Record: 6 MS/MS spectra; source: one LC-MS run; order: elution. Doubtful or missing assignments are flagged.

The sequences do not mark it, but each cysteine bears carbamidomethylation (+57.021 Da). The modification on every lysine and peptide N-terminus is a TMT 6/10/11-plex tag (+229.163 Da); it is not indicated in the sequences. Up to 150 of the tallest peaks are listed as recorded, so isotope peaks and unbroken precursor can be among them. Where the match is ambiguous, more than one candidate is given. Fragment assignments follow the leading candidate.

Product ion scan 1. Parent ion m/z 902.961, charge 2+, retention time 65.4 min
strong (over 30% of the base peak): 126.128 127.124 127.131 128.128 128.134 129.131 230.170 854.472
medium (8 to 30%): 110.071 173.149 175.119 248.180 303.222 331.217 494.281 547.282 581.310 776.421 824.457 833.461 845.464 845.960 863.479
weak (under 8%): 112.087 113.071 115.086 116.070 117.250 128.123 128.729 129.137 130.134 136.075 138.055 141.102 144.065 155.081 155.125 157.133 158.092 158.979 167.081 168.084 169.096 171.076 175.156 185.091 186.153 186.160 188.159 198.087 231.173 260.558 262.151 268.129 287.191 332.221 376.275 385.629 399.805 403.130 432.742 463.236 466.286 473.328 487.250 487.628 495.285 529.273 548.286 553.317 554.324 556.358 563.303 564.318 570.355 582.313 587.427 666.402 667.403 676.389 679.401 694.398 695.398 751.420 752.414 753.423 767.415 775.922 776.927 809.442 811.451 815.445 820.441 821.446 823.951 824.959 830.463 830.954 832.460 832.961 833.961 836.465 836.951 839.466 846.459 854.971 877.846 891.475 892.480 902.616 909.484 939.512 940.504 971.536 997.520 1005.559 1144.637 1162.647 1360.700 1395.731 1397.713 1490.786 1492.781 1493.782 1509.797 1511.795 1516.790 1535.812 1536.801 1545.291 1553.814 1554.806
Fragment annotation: 175.119 = y_1 +R, 262.151 = y_2 +S, 331.217 = b_1 +T, 494.281 = b_2 +Y, 581.310 = b_3 +S, 694.398 = b_4 +L, 751.420 = b_5 +G, 909.484 = b_7 +SA, 158.092 = y_1-NH3, 529.273 = y_5-H3PO4, 563.303 = b_3-H2O, 676.389 = b_4-H2O, 820.441 = b_6-H2O, 891.475 = b_7-H2O, 303.222 = a_1, 466.286 = a_2, 553.317 = a_3, 666.402 = a_4, 112.087 = imm R-NH3, 136.075 = imm Y, 230.170 = intact tag, 126.128 = reporter, 127.124 = reporter, 127.131 = reporter, 128.123 = reporter, 128.128 = reporter, 128.134 = reporter, 129.131 = reporter, 129.137 = reporter, 130.134 = reporter, 231.173 = intact tag iso1, 332.221 = b_1 iso1, 495.285 = b_2 iso1, 554.324 = a_3 iso1, 582.313 = b_3 iso1, 695.398 = b_4 iso1, 821.446 = b_6-H2O iso1, 892.480 = b_7-H2O iso1
Possible sequences:
1) TYSLGSALRPST[Phospho]SR, 0.40
2) TYSLGSALRPS[Phospho]TSR, 0.35
3) TYSLGS[Phospho]ALRPSTSR, 0.20
Same sequence; the site is what is uncertain.

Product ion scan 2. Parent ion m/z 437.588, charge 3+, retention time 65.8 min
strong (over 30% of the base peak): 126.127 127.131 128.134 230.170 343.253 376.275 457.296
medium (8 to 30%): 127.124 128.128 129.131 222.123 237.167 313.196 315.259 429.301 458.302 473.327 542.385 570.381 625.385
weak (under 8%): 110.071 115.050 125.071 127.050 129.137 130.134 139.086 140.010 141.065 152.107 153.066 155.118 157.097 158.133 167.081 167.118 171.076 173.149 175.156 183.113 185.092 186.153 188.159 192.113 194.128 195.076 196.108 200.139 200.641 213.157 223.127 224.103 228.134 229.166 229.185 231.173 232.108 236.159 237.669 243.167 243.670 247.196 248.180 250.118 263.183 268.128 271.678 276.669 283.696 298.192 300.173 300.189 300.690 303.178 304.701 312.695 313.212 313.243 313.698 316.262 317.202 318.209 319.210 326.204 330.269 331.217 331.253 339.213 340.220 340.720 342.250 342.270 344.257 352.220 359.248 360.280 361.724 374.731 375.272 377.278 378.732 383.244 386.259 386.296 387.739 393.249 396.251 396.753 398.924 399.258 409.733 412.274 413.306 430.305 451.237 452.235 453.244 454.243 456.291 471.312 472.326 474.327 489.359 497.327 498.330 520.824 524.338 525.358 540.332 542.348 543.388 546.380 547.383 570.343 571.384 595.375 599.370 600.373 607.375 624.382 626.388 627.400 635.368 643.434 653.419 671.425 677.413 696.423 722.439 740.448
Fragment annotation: 376.275 = y_1 +K, 473.327 = y_2 +P, 237.167 = y_2^2, 343.253 = b_1 +L, 457.296 = b_2 +N, 570.381 = b_3 +L, 671.425 = b_4 +T, 359.248 = y_1-NH3, 542.348 = y_3-H3PO4, 271.678 = y_3-H3PO4^2, 653.419 = b_4-H2O, 740.448 = b_5-H3PO4, 315.259 = a_1, 429.301 = a_2, 542.385 = a_3, 643.434 = a_4, 200.139 = NL-CO internal, 228.134 = NL internal, 230.170 = intact tag, 126.127 = reporter, 127.124 = reporter, 127.131 = reporter, 128.128 = reporter, 128.134 = reporter, 129.131 = reporter, 129.137 = reporter, 130.134 = reporter, 231.173 = intact tag iso1, 237.669 = y_2^2 iso1, 316.262 = a_1 iso1, 344.257 = b_1 iso1, 377.278 = y_1 iso1, 430.305 = a_2 iso1, 458.302 = b_2 iso1, 474.327 = y_2 iso1, 543.388 = a_3 iso1, 571.384 = b_3 iso1
Possible sequences:
1) LNLTS[Phospho]PK, 0.95

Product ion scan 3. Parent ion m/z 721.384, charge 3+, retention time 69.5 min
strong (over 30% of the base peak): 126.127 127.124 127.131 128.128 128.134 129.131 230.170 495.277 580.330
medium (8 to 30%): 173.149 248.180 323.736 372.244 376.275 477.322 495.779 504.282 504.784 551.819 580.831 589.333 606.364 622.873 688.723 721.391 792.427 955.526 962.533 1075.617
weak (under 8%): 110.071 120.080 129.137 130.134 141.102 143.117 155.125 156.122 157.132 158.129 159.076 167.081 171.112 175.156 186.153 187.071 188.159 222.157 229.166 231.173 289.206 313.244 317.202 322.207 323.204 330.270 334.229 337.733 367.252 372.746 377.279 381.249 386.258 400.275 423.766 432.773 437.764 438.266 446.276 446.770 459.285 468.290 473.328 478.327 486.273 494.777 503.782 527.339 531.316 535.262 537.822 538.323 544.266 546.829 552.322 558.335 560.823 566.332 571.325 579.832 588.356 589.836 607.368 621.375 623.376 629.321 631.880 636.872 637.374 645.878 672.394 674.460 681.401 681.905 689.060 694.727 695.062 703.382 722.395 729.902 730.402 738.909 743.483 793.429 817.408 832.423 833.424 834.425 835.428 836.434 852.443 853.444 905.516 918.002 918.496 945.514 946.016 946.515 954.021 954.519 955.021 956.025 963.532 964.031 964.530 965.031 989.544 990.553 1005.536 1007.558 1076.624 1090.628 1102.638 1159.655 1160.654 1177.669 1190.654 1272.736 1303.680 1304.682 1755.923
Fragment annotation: 376.275 = y_1 +K, 477.322 = y_2 +T, 606.364 = y_3 +E, 792.427 = y_5 +AD, 905.516 = y_6 +I, 962.533 = y_7 +G, 1075.617 = y_8 +L, 1190.654 = y_9 +D, 317.202 = b_1 +S, 674.460 = b_2 +K, 337.733 = b_2^2, 544.266 = b_5^2 +S[Phospho]MD, 629.321 = b_7^2 +LG, 588.356 = y_3-H2O, 589.333 = y_3-NH3, 703.382 = y_4-H2O, 945.514 = y_7-NH3, 1303.680 = y_10-H2O, 743.483 = b_3-H3PO4, 372.244 = b_3-H3PO4^2, 437.764 = b_4-H3PO4^2, 989.544 = b_5-H3PO4, 495.277 = b_5-H3PO4^2, 535.262 = b_5-H2O^2, 1102.638 = b_6-H3PO4, 551.819 = b_6-H3PO4^2, 1159.655 = b_7-H3PO4, 580.330 = b_7-H3PO4^2, 1272.736 = b_8-H3PO4, 636.872 = b_8-H3PO4^2, 672.394 = b_9-H3PO4^2, 729.902 = b_10-H3PO4^2, 289.206 = a_1, 688.723 = p-H3PO4^3, 143.117 = LG-CO internal, 159.076 = AD-CO internal, 171.112 = LG internal, 187.071 = AD internal, 230.170 = intact tag, 126.127 = reporter, 127.124 = reporter, 127.131 = reporter, 128.128 = reporter, 128.134 = reporter, 129.131 = reporter, 129.137 = reporter, 130.134 = reporter, 231.173 = intact tag iso1, 372.746 = b_3-H3PO4^2 iso1, 377.279 = y_1 iso1, 438.266 = b_4-H3PO4^2 iso1, 478.327 = y_2 iso1, 495.779 = b_5-H3PO4^2 iso1, 552.322 = b_6-H3PO4^2 iso1, 580.831 = b_7-H3PO4^2 iso1, 607.368 = y_3 iso1, 637.374 = b_8-H3PO4^2 iso1, 689.060 = p-H3PO4^3 iso1, 730.402 = b_10-H3PO4^2 iso1, 793.429 = y_5 iso1, 963.532 = y_7 iso1, 990.553 = b_5-H3PO4 iso1, 1076.624 = y_8 iso1, 1160.654 = b_7-H3PO4 iso1, 1304.682 = y_10-H2O iso1
Possible sequences:
1) SKS[Phospho]MDLGIADETK, 0.99

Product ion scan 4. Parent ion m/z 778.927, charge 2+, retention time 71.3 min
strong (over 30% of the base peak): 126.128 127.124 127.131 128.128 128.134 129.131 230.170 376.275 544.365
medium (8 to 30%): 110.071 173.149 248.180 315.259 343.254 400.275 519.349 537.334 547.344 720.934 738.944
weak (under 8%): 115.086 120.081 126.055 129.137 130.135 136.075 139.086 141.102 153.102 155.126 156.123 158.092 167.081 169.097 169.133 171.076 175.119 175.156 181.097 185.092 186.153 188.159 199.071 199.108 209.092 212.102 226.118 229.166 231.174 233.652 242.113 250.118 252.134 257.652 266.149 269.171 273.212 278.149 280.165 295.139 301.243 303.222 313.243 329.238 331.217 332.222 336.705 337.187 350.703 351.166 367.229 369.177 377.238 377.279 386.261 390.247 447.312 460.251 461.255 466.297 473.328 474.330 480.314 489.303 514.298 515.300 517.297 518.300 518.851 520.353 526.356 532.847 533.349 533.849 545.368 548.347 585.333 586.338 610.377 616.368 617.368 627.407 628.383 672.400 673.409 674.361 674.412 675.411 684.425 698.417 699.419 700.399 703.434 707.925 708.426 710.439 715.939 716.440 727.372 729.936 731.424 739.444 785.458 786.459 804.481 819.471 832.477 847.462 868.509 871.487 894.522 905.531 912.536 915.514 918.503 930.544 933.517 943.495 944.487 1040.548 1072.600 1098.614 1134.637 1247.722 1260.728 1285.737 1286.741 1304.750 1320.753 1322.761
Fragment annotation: 376.275 = y_1 +K, 447.312 = y_2 +A, 544.365 = y_3 +P, 343.254 = b_1 +I, 400.275 = b_2 +G, 547.344 = b_3 +F, 731.424 = b_5 +PS, 832.477 = b_6 +T, 526.356 = y_3-H2O, 627.407 = y_4-H3PO4, 912.536 = y_7-H3PO4, 915.514 = b_7-H3PO4, 315.259 = a_1, 519.349 = a_3, 703.434 = a_5, 804.481 = a_6, 729.936 = p-H3PO4^2, 120.081 = imm F, 230.170 = intact tag, 126.128 = reporter, 127.124 = reporter, 127.131 = reporter, 128.128 = reporter, 128.134 = reporter, 129.131 = reporter, 129.137 = reporter, 130.135 = reporter, 231.174 = intact tag iso1, 377.279 = y_1 iso1, 520.353 = a_3 iso1, 545.368 = y_3 iso1, 548.347 = b_3 iso1
Possible sequences:
1) IGFPSTT[Phospho]PAK, 0.99

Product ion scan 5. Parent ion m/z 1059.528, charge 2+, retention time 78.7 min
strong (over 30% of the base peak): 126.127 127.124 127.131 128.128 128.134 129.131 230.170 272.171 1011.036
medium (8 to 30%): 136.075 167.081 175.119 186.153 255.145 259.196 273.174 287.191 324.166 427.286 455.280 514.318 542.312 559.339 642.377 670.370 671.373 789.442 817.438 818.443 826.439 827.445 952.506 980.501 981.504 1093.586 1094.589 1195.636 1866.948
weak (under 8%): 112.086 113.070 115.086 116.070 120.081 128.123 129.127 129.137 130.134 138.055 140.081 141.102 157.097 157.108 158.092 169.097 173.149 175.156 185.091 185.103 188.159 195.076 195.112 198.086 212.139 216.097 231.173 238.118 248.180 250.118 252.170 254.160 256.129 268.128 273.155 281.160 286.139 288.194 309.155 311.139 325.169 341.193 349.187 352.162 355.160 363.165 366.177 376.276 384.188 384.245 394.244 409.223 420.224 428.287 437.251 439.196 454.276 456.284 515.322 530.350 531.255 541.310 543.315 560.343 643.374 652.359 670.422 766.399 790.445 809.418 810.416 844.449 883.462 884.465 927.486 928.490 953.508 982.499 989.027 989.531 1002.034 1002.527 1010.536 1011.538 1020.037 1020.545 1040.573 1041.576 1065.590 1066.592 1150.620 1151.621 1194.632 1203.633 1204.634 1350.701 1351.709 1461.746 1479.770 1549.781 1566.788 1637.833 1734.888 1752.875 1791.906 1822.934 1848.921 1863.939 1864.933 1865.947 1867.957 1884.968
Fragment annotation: 175.119 = y_1 +R, 272.171 = y_2 +P, 287.191 = b_1 +G, 384.245 = b_2 +P, 455.280 = b_3 +A, 542.312 = b_4 +S, 670.370 = b_5 +Q, 817.438 = b_6 +F, 980.501 = b_7 +Y, 1093.586 = b_8 +I, 1194.632 = b_9 +T, 1479.770 = b_12 +PST, 1566.788 = b_13 +S, 157.108 = y_1-H2O, 158.092 = y_1-NH3, 254.160 = y_2-H2O, 255.145 = y_2-NH3, 341.193 = y_3-H3PO4, 454.276 = y_4-H3PO4, 541.310 = y_5-H3PO4, 826.439 = y_8-H3PO4, 927.486 = y_9-H3PO4, 1040.573 = y_10-H3PO4, 1203.633 = y_11-H3PO4, 1350.701 = y_12-H3PO4, 652.359 = b_5-H2O, 1461.746 = b_12-H2O, 1549.781 = b_13-NH3, 259.196 = a_1, 427.286 = a_3, 514.318 = a_4, 642.377 = a_5, 789.442 = a_6, 952.506 = a_7, 1065.590 = a_8, 1010.536 = p-H3PO4^2, 141.102 = PA-CO internal, 157.097 = PS-CO internal, 167.081 = PS-H2O internal, 169.097 = PA internal, 185.091 = PS internal, 198.086 = SQ-H2O internal, 216.097 = SQ internal, 238.118 = PAS-H2O internal, 256.129 = PAS internal, 268.128 = TPS-H2O internal, 286.139 = TPS internal, 311.139 = FY internal, 363.165 = SQF internal, 384.188 = PASQ internal, 439.196 = QFY internal, 531.255 = PASQF internal, 112.086 = imm R-NH3, 120.081 = imm F, 136.075 = imm Y, 230.170 = intact tag, 126.127 = reporter, 127.124 = reporter, 127.131 = reporter, 128.123 = reporter, 128.128 = reporter, 128.134 = reporter, 129.127 = reporter, 129.131 = reporter, 129.137 = reporter, 130.134 = reporter, 231.173 = intact tag iso1, 273.174 = y_2 iso1, 288.194 = b_1 iso1, 428.287 = a_3 iso1, 456.284 = b_3 iso1, 515.322 = a_4 iso1, 543.315 = b_4 iso1, 643.374 = a_5 iso1, 671.373 = b_5 iso1, 790.445 = a_6 iso1, 818.443 = b_6 iso1, 827.445 = y_8-H3PO4 iso1, 928.490 = y_9-H3PO4 iso1, 953.508 = a_7 iso1, 981.504 = b_7 iso1, 982.499 = b_7 iso2, 1041.576 = y_10-H3PO4 iso1, 1066.592 = a_8 iso1, 1094.589 = b_8 iso1, 1195.636 = b_9 iso1, 1204.634 = y_11-H3PO4 iso1, 1351.709 = y_12-H3PO4 iso1
Possible sequences:
1) GPASQFYITPSTSLS[Phospho]PR, 0.99

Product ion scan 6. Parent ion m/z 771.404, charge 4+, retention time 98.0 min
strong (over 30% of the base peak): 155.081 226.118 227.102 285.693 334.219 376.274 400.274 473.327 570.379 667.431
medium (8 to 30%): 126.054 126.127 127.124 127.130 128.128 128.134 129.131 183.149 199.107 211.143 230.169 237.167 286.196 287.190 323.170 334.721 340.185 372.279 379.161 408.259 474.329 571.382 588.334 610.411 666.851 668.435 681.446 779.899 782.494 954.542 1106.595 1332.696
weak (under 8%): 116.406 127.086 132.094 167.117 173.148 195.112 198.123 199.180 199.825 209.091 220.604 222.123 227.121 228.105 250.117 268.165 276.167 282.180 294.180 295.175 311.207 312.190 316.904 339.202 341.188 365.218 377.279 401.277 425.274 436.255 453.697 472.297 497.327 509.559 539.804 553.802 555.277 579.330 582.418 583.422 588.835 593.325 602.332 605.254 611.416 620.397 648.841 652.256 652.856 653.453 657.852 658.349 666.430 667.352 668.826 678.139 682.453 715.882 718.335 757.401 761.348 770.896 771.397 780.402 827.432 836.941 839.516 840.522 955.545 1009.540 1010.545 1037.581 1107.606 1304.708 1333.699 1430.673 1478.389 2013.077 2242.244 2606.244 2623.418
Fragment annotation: 376.274 = y_1 +K, 473.327 = y_2 +P, 237.167 = y_2^2, 570.379 = y_3 +P, 285.693 = y_3^2, 667.431 = y_4 +P, 334.219 = y_4^2, 287.190 = b_1 +G, 400.274 = b_2 +I, 497.327 = b_3 +P, 610.411 = b_4 +L, 681.446 = b_5 +A, 782.494 = b_6 +T, 839.516 = b_7 +G, 954.542 = b_8 +D, 1037.581 = b_9-H3PO4, 1430.673 = b_12-H3PO4, 372.279 = a_2, 582.418 = a_4, 653.453 = a_5, 771.397 = p^4, 127.086 = PG-CO internal, 155.081 = PG internal, 167.117 = PP-CO internal, 183.149 = IP-CO internal, 195.112 = PP internal, 199.107 = PE-CO internal, 209.091 = PE-H2O internal, 211.143 = IP internal, 226.118 = PGA internal, 227.102 = PE internal, 268.165 = LPG internal, 282.180 = PLA internal, 323.170 = PGAP internal, 339.202 = LPGA internal, 340.185 = PEL internal, 436.255 = PGAPL internal, 555.277 = PLATGD internal, 230.169 = intact tag, 126.127 = reporter, 127.124 = reporter, 127.130 = reporter, 128.128 = reporter, 128.134 = reporter, 129.131 = reporter, 227.121 = PGA internal iso1, 228.105 = PE internal iso1, 286.196 = y_3^2 iso1, 334.721 = y_4^2 iso1, 341.188 = PEL internal iso1, 377.279 = y_1 iso1, 401.277 = b_2 iso1, 474.329 = y_2 iso1, 571.382 = y_3 iso1, 583.422 = a_4 iso1, 611.416 = b_4 iso1, 668.435 = y_4 iso1, 682.453 = b_5 iso1, 840.522 = b_7 iso1, 955.545 = b_8 iso1
Possible sequences:
1) GIPLATGDT[Phospho]S[Phospho]PEPELLPGAPLPPPK, 0.99

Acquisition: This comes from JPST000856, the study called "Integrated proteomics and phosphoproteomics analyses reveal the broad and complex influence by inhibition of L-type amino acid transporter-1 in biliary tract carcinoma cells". Taxon: Homo sapiens. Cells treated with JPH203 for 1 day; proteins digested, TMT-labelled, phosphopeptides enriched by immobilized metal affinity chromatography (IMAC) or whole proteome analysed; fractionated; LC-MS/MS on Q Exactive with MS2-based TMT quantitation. Conditions of this sample: strain: HuCCT1; material: biliary tract cancer cells; extract: IMAC phosphopeptide enrichment. Digestion: trypsin. Spectra from Q Exactive.